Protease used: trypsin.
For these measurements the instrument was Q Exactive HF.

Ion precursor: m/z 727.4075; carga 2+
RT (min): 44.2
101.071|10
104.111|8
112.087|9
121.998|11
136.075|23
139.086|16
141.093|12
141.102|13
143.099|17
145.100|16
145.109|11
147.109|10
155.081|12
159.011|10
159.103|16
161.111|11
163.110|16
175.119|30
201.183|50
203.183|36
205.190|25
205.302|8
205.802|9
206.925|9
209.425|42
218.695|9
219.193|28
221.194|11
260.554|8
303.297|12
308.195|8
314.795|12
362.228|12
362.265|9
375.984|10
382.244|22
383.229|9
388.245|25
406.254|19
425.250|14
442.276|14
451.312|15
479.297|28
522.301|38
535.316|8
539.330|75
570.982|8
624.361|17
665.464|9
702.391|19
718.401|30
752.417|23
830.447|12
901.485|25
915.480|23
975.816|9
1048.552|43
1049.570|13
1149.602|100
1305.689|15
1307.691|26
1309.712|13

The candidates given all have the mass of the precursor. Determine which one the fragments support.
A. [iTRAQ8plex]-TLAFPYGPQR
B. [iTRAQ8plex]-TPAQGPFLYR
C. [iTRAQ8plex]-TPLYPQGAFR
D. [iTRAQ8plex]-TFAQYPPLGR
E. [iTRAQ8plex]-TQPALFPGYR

Answer: D

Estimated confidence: 99%
Matched peaks:
m/z 175.119: y(1)
m/z 442.276: y(4)
m/z 539.330: y(5)
m/z 702.391: y(6)
m/z 830.447: y(7)
m/z 901.485: y(8)
m/z 1048.552: y(9)
m/z 406.254: b(1)
m/z 624.361: b(3)
m/z 752.417: b(4)
m/z 915.480: b(5)
m/z 425.250: y(4)-NH3
m/z 522.301: y(5)-NH3
m/z 535.316: b(2)-H2O
m/z 718.401: p-H2O 2+
m/z 308.195: PPL internal
m/z 101.071: imm Q
m/z 112.087: imm R-NH3
m/z 136.075: imm Y